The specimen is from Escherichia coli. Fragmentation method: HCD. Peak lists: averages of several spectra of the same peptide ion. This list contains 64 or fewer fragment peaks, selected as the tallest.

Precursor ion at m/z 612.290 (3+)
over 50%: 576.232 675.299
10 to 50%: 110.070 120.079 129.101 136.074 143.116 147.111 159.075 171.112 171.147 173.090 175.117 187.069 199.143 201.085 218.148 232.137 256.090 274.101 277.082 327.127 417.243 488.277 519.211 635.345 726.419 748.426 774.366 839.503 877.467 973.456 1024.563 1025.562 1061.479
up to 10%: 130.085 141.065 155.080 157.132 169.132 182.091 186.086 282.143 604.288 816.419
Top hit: GESAPTTAFGAAVVGGDN[Deamidated]GR (confidence 0.90)
Elemental formula: C76H119N23O30; From protein: Outer membrane protein assembly factor BamB (bamB, P77774); Protein positions: 196-215; Order not shown by the fragments: G1-E2, A4-F9, G10-A12, G16-N18
Assigned peaks:
immonium F	120.079
int(AV-CO)	143.116
int(TA-H2O)	155.080
a2	159.075
int(AV)	171.112
int(VV-CO)	171.147
int(TA)	173.090
y1	175.117
b2	187.069
int(VV)	199.143
y2	232.137
b3-H2O	256.090
b3	274.101
b4-H2O	327.127
y5	519.211
y6	576.232
y7	675.299
y8	774.366
y11	973.456
b12	1061.479